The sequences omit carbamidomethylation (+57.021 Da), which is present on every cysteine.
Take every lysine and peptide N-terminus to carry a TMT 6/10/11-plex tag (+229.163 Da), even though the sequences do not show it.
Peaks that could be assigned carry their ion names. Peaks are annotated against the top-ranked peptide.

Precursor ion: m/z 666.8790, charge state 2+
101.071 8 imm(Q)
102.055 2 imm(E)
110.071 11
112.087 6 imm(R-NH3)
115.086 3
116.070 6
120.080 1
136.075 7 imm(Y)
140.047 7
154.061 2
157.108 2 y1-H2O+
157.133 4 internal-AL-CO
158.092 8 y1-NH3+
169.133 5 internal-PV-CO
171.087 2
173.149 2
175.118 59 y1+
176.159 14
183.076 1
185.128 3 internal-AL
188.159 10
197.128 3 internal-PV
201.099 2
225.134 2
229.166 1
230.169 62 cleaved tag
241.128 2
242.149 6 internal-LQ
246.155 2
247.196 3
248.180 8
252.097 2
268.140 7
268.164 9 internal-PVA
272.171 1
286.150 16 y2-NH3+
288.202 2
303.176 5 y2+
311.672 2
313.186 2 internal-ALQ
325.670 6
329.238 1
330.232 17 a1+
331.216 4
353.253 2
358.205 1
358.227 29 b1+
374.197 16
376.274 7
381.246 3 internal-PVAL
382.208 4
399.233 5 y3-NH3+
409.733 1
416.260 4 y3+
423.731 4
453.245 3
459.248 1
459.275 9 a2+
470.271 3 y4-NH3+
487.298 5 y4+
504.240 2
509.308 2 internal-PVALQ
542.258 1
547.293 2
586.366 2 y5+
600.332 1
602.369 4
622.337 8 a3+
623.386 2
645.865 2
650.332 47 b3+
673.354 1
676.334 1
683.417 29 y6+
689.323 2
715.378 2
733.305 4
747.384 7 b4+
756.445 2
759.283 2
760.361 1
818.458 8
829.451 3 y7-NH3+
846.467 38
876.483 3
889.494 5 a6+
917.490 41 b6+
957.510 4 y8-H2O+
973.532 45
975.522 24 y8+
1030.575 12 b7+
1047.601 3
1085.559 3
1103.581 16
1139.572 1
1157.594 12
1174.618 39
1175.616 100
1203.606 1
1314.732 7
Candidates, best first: {"QEYPVALQR": "secure, 99%"}
PTMs: only the fixed ones | Calculated mass: 1331.7400 Da | Precursor mass error: +2.6 ppm | Share of listed intensity explained: 51% | Backbone bonds with an ion: 7 of 8 | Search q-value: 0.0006 | Source protein: Uncharacterized protein (NEMVEDRAFT_v1g177548, A7RGF6) | Position in protein: 641-649 | Species: Nematostella vectensis | Precursor neutral mass: 1331.743 Da

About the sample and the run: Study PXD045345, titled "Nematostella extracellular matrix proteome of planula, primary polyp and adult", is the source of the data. Sample from Nematostella vectensis. The sample: material: decellularized mesoglea (extracellular matrix). Cleaved with trypsin. Data were collected on Q Exactive.